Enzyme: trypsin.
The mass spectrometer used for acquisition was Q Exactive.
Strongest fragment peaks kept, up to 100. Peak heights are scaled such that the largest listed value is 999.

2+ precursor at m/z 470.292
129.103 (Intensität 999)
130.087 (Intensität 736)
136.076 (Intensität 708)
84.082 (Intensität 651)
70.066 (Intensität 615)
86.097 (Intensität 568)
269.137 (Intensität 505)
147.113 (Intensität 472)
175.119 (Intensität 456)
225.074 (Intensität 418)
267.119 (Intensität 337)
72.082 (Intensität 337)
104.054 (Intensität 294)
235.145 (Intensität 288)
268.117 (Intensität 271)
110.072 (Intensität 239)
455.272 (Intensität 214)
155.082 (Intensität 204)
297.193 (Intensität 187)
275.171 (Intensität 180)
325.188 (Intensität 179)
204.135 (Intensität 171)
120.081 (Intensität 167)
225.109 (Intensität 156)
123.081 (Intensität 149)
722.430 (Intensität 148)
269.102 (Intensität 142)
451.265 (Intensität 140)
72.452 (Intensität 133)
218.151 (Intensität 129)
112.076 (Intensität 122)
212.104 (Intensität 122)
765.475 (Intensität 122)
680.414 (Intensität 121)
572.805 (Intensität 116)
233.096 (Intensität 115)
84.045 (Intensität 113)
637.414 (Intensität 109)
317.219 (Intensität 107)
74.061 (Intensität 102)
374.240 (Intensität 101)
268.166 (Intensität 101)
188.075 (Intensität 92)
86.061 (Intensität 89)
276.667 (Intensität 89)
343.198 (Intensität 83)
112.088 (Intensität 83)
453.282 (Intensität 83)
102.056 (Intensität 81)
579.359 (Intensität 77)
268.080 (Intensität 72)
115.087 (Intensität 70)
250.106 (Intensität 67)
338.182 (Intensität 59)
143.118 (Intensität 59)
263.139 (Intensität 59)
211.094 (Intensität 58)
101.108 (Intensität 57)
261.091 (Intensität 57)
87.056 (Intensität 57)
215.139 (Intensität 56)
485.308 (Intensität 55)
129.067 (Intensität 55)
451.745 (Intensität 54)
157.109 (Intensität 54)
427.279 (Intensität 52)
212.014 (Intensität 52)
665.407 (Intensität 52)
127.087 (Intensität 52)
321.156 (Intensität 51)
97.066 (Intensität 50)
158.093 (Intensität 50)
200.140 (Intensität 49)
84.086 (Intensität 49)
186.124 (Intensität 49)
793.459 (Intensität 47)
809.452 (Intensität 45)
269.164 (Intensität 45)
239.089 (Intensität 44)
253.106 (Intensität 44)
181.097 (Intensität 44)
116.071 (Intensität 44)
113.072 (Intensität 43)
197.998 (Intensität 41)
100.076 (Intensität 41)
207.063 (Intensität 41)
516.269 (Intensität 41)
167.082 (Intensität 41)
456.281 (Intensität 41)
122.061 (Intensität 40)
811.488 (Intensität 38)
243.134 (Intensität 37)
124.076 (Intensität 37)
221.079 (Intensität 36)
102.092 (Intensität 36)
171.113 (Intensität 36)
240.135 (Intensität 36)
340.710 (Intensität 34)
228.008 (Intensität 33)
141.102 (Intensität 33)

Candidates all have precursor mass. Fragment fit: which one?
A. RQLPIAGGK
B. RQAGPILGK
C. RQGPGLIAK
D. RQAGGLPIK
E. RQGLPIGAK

The answer is RQGLPIGAK, option E.

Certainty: 0.98
Fragment matches: 70.066 imm P, 84.045 imm Q-NH3, 84.082 imm K-NH3, 86.097 imm L/I, 101.108 imm K, 112.088 imm R-NH3, 129.103 y1-H2O, 130.087 y1-NH3, 147.113 y1, 200.140 y2-H2O, 218.151 y2, 268.166 int. GLP, 275.171 y3, 276.667 b5²⁺, 427.279 a4, 455.272 b4, 485.308 y5, 637.414 a6, 665.407 b6, 722.430 b7, 765.475 a8, 793.459 b8